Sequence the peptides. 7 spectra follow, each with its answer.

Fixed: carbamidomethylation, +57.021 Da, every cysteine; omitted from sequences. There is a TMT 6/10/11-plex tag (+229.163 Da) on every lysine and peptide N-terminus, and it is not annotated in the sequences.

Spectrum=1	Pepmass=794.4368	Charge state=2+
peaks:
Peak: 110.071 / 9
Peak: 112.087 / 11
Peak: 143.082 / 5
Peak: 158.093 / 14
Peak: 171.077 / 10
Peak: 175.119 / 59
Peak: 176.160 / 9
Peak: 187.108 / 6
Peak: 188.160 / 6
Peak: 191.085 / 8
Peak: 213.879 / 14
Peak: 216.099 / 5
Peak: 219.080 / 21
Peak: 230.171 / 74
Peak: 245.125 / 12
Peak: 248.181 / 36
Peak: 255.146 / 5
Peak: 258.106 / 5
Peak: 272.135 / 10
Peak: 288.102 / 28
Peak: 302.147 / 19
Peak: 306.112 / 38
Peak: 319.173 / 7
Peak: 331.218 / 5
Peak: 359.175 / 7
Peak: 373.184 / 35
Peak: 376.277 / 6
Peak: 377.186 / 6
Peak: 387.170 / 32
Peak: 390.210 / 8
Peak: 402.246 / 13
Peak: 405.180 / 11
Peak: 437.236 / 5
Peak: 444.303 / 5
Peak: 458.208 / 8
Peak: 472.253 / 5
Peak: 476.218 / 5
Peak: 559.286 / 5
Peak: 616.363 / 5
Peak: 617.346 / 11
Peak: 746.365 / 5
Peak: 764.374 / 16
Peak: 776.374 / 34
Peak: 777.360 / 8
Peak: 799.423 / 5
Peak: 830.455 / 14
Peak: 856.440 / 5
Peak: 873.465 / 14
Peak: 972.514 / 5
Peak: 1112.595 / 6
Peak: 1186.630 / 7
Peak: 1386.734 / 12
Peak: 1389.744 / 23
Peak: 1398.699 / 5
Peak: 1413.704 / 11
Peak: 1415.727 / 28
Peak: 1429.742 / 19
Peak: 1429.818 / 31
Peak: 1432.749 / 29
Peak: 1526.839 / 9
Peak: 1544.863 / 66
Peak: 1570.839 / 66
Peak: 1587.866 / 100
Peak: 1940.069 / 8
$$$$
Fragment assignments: y1 +R (175.12), y3 +VQ (402.25), b6 (873.47), b6 2+ (437.24), b9 +LAE (1186.63), y1-NH3 (158.09), b6-NH3 (856.44), parent (1587.87), immonium R-NH3 (112.09), intact tag (230.17)
First choice: ADAETRLAEVQR (0.90)
Mass error: +0.7 ppm
Bonds covered: 3 of 11
Species: Homo sapiens

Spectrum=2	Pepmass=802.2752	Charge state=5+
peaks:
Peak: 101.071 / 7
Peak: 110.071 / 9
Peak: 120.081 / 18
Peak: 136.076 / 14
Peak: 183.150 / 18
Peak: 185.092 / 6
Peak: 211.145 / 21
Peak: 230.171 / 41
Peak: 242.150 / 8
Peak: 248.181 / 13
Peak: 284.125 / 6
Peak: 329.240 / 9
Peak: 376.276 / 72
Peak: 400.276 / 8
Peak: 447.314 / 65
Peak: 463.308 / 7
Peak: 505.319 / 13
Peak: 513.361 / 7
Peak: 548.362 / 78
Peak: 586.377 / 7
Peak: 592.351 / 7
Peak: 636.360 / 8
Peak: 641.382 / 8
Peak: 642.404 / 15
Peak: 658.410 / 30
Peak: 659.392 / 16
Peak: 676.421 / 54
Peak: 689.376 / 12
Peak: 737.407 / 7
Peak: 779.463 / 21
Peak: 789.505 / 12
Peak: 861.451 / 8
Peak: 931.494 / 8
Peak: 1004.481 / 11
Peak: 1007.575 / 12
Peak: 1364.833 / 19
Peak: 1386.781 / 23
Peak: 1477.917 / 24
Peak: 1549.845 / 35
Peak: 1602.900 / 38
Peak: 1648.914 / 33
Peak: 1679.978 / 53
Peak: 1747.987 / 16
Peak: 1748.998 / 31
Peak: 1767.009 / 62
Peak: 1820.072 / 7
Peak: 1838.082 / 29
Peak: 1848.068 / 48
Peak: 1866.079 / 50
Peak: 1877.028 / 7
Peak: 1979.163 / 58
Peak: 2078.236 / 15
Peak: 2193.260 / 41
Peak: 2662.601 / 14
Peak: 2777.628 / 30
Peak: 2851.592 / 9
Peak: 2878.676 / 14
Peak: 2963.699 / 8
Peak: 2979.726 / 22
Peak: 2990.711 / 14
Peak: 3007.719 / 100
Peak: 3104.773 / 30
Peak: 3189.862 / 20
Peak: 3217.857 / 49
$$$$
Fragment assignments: y1 +K (376.28), y2 +A (447.31), y3 +T (548.36), y4 +Q (676.42), y5 +I (789.51), b1 +V (329.24), b2 +A (400.28), b3 +I (513.36), b4 +E (642.40), b5 +H (779.46), b7 +LD (1007.58), b8 +K (1364.83), b9 +I (1477.92), b11 +SD (1679.98), b12 +S (1767.01), b13 +V (1866.08), b14 +L (1979.16), b15 +V (2078.24), b16 +D (2193.26), y4-H2O (658.41), y4-NH3 (659.39), b12-H2O (1749.00), b13-H2O (1848.07), b21-H2O (2990.71), a13 (1838.08), internal PL-CO (183.15), internal PL (211.15), internal IQ (242.15), internal LDK (586.38), immonium Q (101.07), immonium H (110.07), intact tag (230.17)
First choice: VAIEHLDKISDSVLVDIKDTEPLIQTAK (0.99)
Mass error: +0.5 ppm
Bonds covered: 19 of 27
Species: Homo sapiens

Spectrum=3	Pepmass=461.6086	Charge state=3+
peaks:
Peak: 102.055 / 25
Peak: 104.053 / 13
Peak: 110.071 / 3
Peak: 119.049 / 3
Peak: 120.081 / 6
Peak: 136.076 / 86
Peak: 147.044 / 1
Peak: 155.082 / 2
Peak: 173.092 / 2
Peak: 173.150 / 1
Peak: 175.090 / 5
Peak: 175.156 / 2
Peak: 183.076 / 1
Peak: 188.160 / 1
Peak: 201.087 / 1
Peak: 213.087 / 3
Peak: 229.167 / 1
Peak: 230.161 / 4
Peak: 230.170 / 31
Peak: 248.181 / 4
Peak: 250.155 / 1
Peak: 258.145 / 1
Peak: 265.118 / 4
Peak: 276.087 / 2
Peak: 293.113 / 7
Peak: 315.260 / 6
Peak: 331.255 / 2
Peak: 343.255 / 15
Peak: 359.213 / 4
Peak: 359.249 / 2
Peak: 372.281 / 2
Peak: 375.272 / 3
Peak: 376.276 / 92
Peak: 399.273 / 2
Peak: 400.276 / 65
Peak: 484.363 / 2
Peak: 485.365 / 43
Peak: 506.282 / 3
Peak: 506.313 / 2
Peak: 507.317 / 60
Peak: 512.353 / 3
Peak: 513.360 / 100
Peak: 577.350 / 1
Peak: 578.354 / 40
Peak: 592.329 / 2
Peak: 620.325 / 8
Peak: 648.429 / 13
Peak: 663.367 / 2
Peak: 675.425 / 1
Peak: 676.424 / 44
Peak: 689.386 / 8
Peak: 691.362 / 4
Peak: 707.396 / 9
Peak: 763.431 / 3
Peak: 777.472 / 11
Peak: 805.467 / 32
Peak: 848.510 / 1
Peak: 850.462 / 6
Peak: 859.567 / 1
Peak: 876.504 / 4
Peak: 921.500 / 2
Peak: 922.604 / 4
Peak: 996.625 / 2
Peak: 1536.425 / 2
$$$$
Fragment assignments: y1 +K (376.28), y2 +M (507.32), y3 +A (578.35), y4 +E (707.40), b1 +L (343.26), b2 +G (400.28), b3 +I (513.36), b4 +Y (676.42), b5 +E (805.47), b6 +A (876.50), y1-NH3 (359.25), y4-H2O (689.39), a1 (315.26), a2 (372.28), a3 (485.37), a4 (648.43), a5 (777.47), a6 (848.51), internal EA-CO (173.09), internal EA-H2O (183.08), internal EA (201.09), internal YE-CO (265.12), internal YE (293.11), immonium E (102.06), immonium M (104.05), immonium Y (136.08), intact tag (230.17)
First choice: LGIYEAMK (0.99)
Mass error: -0.4 ppm
Bonds covered: 7 of 7
Species: Homo sapiens

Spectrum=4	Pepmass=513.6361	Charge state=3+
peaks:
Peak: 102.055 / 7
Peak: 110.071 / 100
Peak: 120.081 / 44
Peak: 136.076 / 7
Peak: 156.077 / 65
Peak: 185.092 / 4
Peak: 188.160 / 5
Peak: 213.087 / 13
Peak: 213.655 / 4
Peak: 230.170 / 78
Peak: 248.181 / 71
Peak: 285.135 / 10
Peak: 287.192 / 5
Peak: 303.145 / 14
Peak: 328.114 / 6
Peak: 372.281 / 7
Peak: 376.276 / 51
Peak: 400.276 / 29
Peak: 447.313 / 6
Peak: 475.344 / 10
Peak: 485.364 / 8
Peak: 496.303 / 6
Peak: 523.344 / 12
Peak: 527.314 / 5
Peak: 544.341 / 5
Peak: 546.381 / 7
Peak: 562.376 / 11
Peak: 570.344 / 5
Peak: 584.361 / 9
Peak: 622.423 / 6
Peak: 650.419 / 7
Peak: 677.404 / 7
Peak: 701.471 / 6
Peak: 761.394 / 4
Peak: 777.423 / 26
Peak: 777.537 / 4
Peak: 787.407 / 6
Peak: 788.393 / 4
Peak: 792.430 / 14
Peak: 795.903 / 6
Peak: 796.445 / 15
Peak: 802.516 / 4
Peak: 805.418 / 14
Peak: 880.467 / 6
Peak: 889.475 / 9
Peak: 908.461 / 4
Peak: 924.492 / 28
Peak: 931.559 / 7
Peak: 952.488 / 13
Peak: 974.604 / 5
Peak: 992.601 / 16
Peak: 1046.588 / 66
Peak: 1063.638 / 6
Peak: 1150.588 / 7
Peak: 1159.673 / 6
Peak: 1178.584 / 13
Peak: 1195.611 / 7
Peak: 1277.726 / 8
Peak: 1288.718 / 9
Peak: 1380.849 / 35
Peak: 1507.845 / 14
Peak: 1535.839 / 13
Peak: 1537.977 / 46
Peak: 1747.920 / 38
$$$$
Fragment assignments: y1 +K (376.28), y2 +V (475.34), y3 +S (562.38), y4 +D (677.40), y5 +D (792.43), y6 +P (889.48), b1 +G (287.19), b2 +L (400.28), b4 +IH (650.42), a2 (372.28), a3 (485.36), a4 (622.42), internal PDD (328.11), immonium H (110.07), intact tag (230.17)
First choice: GLIHPDDSVK (0.99)
Mass error: -0.3 ppm
Bonds covered: 8 of 9
Species: Homo sapiens

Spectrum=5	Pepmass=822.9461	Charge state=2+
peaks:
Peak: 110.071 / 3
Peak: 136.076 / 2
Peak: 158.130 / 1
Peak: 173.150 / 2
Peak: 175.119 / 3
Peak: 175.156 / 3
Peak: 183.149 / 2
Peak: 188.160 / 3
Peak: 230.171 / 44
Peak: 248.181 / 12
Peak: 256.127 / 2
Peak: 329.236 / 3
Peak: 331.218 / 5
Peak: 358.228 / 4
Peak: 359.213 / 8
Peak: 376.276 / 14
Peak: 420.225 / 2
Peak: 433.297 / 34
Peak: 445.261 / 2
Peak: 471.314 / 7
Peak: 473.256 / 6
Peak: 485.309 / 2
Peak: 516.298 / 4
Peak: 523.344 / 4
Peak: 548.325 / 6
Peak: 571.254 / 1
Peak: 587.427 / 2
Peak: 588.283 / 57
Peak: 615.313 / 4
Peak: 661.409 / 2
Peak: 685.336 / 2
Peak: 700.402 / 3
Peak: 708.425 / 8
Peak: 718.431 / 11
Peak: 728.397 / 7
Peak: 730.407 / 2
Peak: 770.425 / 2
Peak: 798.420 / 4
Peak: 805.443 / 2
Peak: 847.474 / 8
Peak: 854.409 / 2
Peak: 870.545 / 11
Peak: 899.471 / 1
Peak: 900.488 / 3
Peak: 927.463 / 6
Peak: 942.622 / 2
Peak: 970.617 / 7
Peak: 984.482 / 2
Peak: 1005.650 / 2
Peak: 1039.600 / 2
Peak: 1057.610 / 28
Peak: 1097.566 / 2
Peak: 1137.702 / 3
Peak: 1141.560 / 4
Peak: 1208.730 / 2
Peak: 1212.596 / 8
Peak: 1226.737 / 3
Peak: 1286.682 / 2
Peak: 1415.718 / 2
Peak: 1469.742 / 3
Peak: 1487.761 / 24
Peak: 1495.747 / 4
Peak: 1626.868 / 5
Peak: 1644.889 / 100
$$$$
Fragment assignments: y1 +K (376.28), y2 +G (433.30), y3 +D (548.33), y4 +L (661.41), y5 +G (718.43), y6 +E (847.47), y8 +PI (1057.61), y10 +ND (1286.68), b1 +E (359.21), b2 +N (473.26), b3 +D (588.28), b4 +P (685.34), b5 +I (798.42), b6 +E (927.46), b7 +G (984.48), b8 +L (1097.57), b9 +D (1212.60), y8-H2O (1039.60), b3-NH3 (571.25), a1 (331.22), a2 (445.26), a5 (770.43), a6 (899.47), parent (1644.89), intact tag (230.17)
First choice: ENDPIEGLDGK (0.99)
Mass error: +0.3 ppm
Bonds covered: 10 of 10
Species: Homo sapiens

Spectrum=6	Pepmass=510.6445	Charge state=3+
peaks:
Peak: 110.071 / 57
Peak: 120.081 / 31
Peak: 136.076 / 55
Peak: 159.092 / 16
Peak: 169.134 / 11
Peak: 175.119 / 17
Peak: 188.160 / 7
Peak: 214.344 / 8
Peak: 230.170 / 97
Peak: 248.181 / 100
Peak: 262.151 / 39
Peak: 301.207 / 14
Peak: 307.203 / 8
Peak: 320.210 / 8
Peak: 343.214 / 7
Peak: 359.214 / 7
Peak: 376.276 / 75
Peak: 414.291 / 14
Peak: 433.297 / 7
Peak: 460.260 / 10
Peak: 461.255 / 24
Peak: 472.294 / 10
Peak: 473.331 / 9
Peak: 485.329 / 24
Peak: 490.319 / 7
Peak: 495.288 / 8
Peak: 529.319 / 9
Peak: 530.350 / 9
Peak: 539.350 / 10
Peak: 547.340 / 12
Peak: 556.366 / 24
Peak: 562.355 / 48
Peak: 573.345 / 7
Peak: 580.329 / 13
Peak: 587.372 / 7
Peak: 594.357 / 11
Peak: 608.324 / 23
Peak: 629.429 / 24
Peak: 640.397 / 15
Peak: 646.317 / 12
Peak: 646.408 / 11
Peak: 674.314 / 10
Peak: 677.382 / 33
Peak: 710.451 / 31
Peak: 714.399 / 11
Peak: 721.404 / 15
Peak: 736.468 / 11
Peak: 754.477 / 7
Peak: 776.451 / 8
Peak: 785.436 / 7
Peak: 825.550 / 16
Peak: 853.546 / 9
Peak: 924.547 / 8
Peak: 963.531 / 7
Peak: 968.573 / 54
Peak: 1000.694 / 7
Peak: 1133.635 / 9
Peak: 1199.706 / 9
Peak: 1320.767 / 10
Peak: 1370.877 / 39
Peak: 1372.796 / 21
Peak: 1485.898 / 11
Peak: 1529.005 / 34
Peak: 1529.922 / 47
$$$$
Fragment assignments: y1 +K (376.28), y2 +W (562.36), y3 +D (677.38), y4 +V (776.45), b5 (754.48), b6 +V (853.55), b7 +D (968.57), b3-NH3 (539.35), b4-NH3 (640.40), b4-H2O 2+ (320.21), b5-H2O (736.47), a6 (825.55), parent (1529.92), immonium W (159.09), intact tag (230.17)
First choice: RVATPVDWK (0.99)
Mass error: -1.0 ppm
Bonds covered: 4 of 8
Species: Homo sapiens

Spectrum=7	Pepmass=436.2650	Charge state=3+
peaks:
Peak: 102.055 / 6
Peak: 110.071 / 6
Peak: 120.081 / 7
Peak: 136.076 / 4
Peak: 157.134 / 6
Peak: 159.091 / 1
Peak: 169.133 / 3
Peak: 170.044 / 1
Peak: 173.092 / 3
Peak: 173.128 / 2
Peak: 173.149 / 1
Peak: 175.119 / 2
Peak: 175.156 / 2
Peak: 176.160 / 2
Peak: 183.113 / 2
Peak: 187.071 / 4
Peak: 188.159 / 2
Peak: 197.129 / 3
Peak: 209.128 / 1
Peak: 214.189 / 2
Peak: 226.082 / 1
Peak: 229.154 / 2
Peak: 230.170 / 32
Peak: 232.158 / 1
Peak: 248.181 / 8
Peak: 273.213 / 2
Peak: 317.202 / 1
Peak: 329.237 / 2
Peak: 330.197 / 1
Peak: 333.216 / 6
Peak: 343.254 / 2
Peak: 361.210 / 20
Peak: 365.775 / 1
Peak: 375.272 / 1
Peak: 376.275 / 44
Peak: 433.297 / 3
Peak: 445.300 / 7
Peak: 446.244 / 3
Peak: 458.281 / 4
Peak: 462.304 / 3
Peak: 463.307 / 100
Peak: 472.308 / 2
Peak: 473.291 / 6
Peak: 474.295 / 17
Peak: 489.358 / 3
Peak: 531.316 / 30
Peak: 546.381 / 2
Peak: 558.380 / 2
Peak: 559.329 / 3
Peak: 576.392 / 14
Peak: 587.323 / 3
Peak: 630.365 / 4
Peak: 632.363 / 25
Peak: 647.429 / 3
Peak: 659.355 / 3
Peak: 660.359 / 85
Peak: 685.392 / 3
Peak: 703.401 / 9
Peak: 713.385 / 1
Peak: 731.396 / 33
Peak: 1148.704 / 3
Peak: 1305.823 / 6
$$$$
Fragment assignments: y1 +K (376.28), y2 +S (463.31), y2 2+ (232.16), y3 +L (576.39), y4 +A (647.43), b1 +M (361.21), b2 +L (474.30), b3 +G (531.32), b4 +E (660.36), b5 +A (731.40), y2-H2O (445.30), y3-H2O (558.38), b5-H2O (713.39), a1 (333.22), a4 (632.36), a5 (703.40), internal GE (187.07), immonium E (102.06), intact tag (230.17)
First choice: MLGEALSK (0.99)
Mass error: -0.0 ppm
Bonds covered: 7 of 7
Species: Homo sapiens

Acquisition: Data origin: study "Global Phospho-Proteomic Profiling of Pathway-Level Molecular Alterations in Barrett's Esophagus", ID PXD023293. Source species: Homo sapiens. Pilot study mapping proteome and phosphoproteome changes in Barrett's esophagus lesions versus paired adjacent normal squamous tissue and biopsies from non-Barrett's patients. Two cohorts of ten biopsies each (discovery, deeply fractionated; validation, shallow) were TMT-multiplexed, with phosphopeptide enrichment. For digestion, trypsin was used. Acquisition was done on Q Exactive HF-X. Fragment peaks have been charge-reduced to 1+ wherever their charge could be determined.